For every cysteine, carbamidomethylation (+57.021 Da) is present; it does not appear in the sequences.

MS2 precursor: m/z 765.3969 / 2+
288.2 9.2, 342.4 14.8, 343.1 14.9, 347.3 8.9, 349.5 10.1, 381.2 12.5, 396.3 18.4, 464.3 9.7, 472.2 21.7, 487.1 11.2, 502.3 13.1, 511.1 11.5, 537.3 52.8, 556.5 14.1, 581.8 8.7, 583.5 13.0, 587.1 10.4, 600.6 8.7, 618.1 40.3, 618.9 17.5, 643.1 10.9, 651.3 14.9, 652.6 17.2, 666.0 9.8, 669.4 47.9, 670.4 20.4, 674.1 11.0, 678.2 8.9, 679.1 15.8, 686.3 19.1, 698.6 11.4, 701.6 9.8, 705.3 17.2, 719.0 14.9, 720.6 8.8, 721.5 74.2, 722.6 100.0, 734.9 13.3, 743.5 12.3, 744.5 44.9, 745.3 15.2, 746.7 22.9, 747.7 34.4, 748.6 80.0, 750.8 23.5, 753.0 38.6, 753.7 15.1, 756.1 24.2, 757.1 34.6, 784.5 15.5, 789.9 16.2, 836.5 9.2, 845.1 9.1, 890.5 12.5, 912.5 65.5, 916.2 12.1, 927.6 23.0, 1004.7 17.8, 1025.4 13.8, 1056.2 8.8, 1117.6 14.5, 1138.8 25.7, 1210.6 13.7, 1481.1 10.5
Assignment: MLFLLGADGGCITR(+6.02) [more likely than not]
Measured neutral mass: 1528.779 Da
Peaks accounted for:
288.2 9.2 <n/a>, 342.4 14.8 <n/a>, 343.1 14.9 <n/a>, 347.3 8.9 <n/a>, 349.5 10.1 <n/a>, 381.2 12.5 <n/a>, 396.3 18.4 <n/a>, 464.3 9.7 <n/a>, 472.2 21.7 <n/a>, 487.1 11.2 <n/a>, 502.3 13.1 <n/a>, 511.1 11.5 <n/a>, 537.3 52.8 <y4-H2O>, 556.5 14.1 <n/a>, 581.8 8.7 <n/a>, 583.5 13.0 <n/a>, 587.1 10.4 <n/a>, 600.6 8.7 <n/a>, 618.1 40.3 <n/a>, 618.9 17.5 <n/a>, 643.1 10.9 <n/a>, 651.3 14.9 <y6-H2O>, 652.6 17.2 <n/a>, 666.0 9.8 <n/a>, 669.4 47.9 <y6>, 670.4 20.4 <y6 M+1>, 674.1 11.0 <n/a>, 678.2 8.9 <n/a>, 679.1 15.8 <n/a>, 686.3 19.1 <n/a>, 698.6 11.4 <n/a>, 701.6 9.8 <n/a>, 705.3 17.2 <n/a>, 719.0 14.9 <n/a>, 720.6 8.8 <n/a>, 721.5 74.2 <n/a>, 722.6 100.0 <n/a>, 734.9 13.3 <n/a>, 743.5 12.3 <n/a>, 744.5 44.9 <n/a>, 745.3 15.2 <n/a>, 746.7 22.9 <n/a>, 747.7 34.4 <n/a>, 748.6 80.0 <n/a>, 750.8 23.5 <n/a>, 753.0 38.6 <n/a>, 753.7 15.1 <n/a>, 756.1 24.2 <n/a>, 757.1 34.6 <n/a>, 784.5 15.5 <y7>, 789.9 16.2 <n/a>, 836.5 9.2 <n/a>, 845.1 9.1 <n/a>, 890.5 12.5 <n/a>, 912.5 65.5 <y9>, 916.2 12.1 <n/a>, 927.6 23.0 <n/a>, 1004.7 17.8 <n/a>, 1025.4 13.8 <y10>, 1056.2 8.8 <n/a>, 1117.6 14.5 <b11-H2O>, 1138.8 25.7 <y11>, 1210.6 13.7 <n/a>, 1481.1 10.5 <n/a>

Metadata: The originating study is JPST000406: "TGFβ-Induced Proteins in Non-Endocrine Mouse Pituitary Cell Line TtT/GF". Organism(s): Mus musculus. The sample: strain: TtT/GF; material: cultured cells; silac mix: vehicle (light) and TGFβ (heavy); fraction: fraction 8. Digestion of the proteins employed trypsin. The measurements were made on LTQ Orbitrap. The fragment scans are low resolution (about ±0.5 m/z).